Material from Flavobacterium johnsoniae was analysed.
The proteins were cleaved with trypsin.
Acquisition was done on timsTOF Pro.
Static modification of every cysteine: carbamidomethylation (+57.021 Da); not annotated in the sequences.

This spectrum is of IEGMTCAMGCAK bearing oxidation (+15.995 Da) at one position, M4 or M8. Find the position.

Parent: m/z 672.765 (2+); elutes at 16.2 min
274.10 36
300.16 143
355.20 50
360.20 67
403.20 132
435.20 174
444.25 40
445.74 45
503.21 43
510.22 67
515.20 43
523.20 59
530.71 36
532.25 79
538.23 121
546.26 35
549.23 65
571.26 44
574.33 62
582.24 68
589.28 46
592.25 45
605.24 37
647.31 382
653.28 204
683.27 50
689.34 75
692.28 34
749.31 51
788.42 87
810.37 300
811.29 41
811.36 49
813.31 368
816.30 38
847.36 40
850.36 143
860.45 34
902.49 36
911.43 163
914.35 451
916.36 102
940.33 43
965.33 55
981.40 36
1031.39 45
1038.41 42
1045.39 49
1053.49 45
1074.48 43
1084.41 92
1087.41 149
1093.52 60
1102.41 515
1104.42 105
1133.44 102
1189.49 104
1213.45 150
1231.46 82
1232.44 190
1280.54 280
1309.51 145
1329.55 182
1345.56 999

The ions y6 at 653.28, y7 at 813.31 and y8 at 914.35 fit M8 and not M4. The modification is assigned to M8: IEGMTCAM(+15.99)GCAK.

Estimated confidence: high
Ions assigned: 300.16 b3; 435.20 y4; 523.20 y9²⁺; 532.25 b5; 582.24 y5; 589.28 y6-CH4SO; 653.28 y6; 692.28 b6; 749.31 y7-CH4SO; 813.31 y7; 850.36 y8-CH4SO; 914.35 y8; 981.40 y9-CH4SO; 1045.39 y9; 1084.41 y10-H2O; 1102.41 y10; 1213.45 y11-H2O; 1231.46 y11